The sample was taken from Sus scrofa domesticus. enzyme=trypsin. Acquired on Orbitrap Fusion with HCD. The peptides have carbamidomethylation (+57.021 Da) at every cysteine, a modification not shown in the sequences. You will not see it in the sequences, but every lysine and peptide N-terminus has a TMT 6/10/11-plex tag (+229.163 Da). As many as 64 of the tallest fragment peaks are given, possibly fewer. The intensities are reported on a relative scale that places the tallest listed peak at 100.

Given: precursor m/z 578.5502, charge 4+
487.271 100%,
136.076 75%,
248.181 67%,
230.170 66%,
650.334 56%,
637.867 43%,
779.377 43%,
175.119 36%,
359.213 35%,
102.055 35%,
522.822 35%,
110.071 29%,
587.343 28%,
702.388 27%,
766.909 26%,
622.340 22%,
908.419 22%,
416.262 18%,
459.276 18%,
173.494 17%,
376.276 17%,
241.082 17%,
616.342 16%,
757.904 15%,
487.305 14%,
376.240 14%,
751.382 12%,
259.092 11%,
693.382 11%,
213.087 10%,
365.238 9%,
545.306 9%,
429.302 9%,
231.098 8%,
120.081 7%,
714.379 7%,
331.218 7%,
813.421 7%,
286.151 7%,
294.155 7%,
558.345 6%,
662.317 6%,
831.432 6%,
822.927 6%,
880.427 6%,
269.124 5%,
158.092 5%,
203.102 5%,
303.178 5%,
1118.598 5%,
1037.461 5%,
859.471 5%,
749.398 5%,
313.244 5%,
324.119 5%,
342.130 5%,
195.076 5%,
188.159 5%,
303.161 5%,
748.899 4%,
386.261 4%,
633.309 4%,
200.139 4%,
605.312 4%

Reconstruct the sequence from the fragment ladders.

Precursor (4+) at m/z 578.5502: neutral mass 2310.172 Da.

y ladder as read from the C-terminus, with water plus a proton (19.018) as the base:
y1 175.119: +156.101 = R
y2 303.178: +128.059 = Q
y3 416.262: +113.084 = L/I
y4 545.306: +129.044 = E
y5 616.342: +71.036 = A
Subtracting the last y ion from MH+: 1694.84 = a gap that this step does not resolve

b ions: N-terminus first, starting mass one proton (1.007):
b1 359.213: +358.206 = E with the terminal +229.16
b2 487.271: +128.058 = Q
b3 650.334: +163.063 = Y
b4 779.377: +129.043 = E
b5 908.419: +129.042 = E
b6 1037.461: +129.042 = E

b 1037.461 plus y 616.342 differs from the neutral mass plus two protons by 658.38 = a gap that this step does not resolve

Together the steps give EQYEEE[658.38 Da]AELQR, with each open stretch written as its mass. I and L are not distinguished.

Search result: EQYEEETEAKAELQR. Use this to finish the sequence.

- TEAK[TMT6plex]: calculated 658.385, observed 658.38
The peptide's calculated mass is 2310.175 Da.

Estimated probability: 99%
What each peak is:
- 487.27: b2+
- 136.08: immonium Y
- 230.17: whole tag
- 650.33: b3+
- 637.87: y9++
- 779.38: b4+
- 175.12: y1+
- 359.21: b1+
- 102.06: immonium E
- 522.82: y7++
- 587.34: y8++
- 702.39: y10++
- 766.91: y11++
- 622.34: a3+
- 908.42: b5+
- 416.26: y3+
- 459.28: a2+
- 241.08: internal EE-H2O
- 616.34: y5+
- 757.90: y11-H2O++
- 487.31: y6++
- 751.38: a4+
- 259.09: internal EE
- 693.38: y10-H2O++
- 213.09: internal ET-H2O
- 545.31: y4+
- 429.30: internal AK
- 231.10: internal ET
- 331.22: a1+
- 286.15: y2-NH3+
- 558.35: internal EAK
- 831.43: y12++
- 880.43: a5+
- 158.09: y1-NH3+
- 203.10: internal ET-CO
- 303.18: y2+
- 1037.46: b6+
- 633.31: b3-NH3+